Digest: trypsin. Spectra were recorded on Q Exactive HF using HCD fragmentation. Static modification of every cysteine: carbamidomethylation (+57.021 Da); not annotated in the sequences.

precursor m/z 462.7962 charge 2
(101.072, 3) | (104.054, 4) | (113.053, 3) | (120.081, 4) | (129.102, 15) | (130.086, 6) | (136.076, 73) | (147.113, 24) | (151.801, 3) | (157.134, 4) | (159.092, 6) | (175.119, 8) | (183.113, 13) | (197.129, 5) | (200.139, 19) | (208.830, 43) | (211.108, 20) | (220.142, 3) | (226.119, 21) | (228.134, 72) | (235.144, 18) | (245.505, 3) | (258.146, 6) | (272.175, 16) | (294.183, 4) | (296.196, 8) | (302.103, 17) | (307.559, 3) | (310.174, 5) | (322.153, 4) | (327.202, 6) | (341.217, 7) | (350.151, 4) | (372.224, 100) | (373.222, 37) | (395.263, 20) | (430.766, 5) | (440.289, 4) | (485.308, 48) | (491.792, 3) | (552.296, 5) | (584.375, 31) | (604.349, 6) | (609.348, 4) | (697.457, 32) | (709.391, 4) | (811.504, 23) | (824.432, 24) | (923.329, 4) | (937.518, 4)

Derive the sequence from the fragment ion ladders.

The 2+ precursor at m/z 462.7962 corresponds to a neutral mass of 923.578 Da.

The y series is read from the C-terminus and starts from water plus a proton (19.018):
y1 147.113: +128.095 = K
y3 372.224: +225.111 = a gap consistent with P + Q
y4 485.308: +113.084 = L/I
y5 584.375: +99.067 = V
y6 697.457: +113.082 = L/I
y7 811.504: +114.047 = N
From the final y ion to the whole peptide (MH+): 113.08 = L/I

b ladder as read from the N-terminus, with a proton (1.007) as the base:
b2 228.134: +227.127 = a gap consistent with A + R, or L/I + N, or Q + V
b3 341.217: +113.083 = L/I
b4 440.289: +99.072 = V

So far the sequence reads LNLVL(225.111 Da)K, with masses in place of the unread parts. Mass does not tell L from I, so L stands for either.

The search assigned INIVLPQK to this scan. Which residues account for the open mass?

- PQ: calculated 225.111, observed 225.111
Peptide mass: 923.580 Da (calculated).

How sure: 0.99
Fragment annotation: y1 (147.113), y3 (372.224), y4 (485.308), y5 (584.375), y6 (697.457), y7 (811.504), b2 (228.134), b3 (341.217), b4 (440.289), y1-H2O (129.102), y1-NH3 (130.086), y2-NH3 (258.146), b2-NH3 (211.108), a2 (200.139), internal PQ (226.119), internal NIV (327.202), imm. Q (101.072)